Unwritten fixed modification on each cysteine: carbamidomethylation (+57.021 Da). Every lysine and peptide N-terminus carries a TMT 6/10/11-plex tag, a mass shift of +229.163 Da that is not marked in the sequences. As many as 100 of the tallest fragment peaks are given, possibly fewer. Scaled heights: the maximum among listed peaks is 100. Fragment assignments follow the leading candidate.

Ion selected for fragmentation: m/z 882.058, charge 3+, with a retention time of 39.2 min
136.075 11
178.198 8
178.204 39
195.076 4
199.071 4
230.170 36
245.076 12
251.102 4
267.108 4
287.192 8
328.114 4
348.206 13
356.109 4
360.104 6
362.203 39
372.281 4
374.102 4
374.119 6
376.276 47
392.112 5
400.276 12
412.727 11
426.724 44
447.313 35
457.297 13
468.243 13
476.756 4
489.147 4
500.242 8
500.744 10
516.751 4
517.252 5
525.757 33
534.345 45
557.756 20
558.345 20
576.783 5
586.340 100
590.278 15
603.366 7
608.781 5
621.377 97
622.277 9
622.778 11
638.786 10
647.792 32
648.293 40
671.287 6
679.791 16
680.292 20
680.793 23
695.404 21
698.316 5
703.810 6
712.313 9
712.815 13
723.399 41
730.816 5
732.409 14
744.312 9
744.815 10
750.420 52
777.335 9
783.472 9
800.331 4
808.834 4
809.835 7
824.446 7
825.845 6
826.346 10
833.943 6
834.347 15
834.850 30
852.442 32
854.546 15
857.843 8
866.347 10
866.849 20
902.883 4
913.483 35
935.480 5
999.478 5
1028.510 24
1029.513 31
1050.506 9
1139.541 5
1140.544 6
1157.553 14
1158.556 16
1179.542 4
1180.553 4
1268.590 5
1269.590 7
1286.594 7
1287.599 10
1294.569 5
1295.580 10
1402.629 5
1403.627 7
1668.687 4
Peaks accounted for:
m/z 136.075: immonium Y
m/z 230.170: tag ion
m/z 245.076: internal DE
m/z 267.108: internal EH
m/z 287.192: b1
m/z 356.109: internal EDE-H2O
m/z 360.104: internal DED
m/z 362.203: b5(2+)
m/z 372.281: a2
m/z 374.102: internal EM(ox)D-H2O
m/z 374.119: internal EDE
m/z 376.276: y1
m/z 392.112: internal EM(ox)D
m/z 400.276: b2
m/z 426.724: b6(2+)
m/z 447.313: y2
m/z 457.297: b3
m/z 489.147: internal DEDE
m/z 500.242: b7(2+)
m/z 500.744: b7(2+) isotope
m/z 534.345: y3
m/z 557.756: b8(2+)
m/z 558.345: a4
m/z 586.340: b4
m/z 603.366: y4-H2O
m/z 621.377: y4
m/z 622.277: b9(2+)
m/z 622.778: b9(2+) isotope
m/z 679.791: b10(2+)
m/z 680.292: b10(2+) isotope
m/z 680.793: b10(2+) 2nd isotope
m/z 695.404: a5
m/z 723.399: b5
m/z 732.409: y5-H2O
m/z 744.312: b11(2+)
m/z 744.815: b11(2+) isotope
m/z 750.420: y5
m/z 808.834: b12(2+)
m/z 824.446: a6
m/z 852.442: b6
m/z 866.347: b13(2+)
m/z 866.849: b13(2+) isotope
m/z 913.483: y6
m/z 935.480: b7-CH4SO
m/z 999.478: b7
m/z 1028.510: y7
m/z 1050.506: b8-CH4SO
m/z 1139.541: y8-H2O
m/z 1140.544: y8-H2O isotope
m/z 1157.553: y8
m/z 1158.556: y8 isotope
m/z 1179.542: b9-CH4SO
m/z 1180.553: b9-CH4SO isotope
m/z 1268.590: y9-H2O
m/z 1269.590: y9-H2O isotope
m/z 1286.594: y9
m/z 1287.599: y9 isotope
m/z 1294.569: b10-CH4SO
Matches:
  GLGEHEM(ox)DEDEEDYESSAK 99%
Calculated monoisotopic mass: 2643.1536 Da; Explained intensity: 69%; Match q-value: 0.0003; Source protein: Leucyl-cystinyl aminopeptidase (Lnpep, Q8C129); Neutral mass: 2643.152 Da; Order not fixed by the main ion series: none

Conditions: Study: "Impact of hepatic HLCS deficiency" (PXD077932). The sample under study is from Mus musculus. Recorded for this sample: run type: fraction series; material: liver; genotype: Hlcs floxed; time: 24 h fasted; tmt mix: eGFP-injected control and iCre-injected Hlcs liver knockout; fraction: 3. Protease used: trypsin. These are HCD spectra acquired on Orbitrap Fusion Lumos.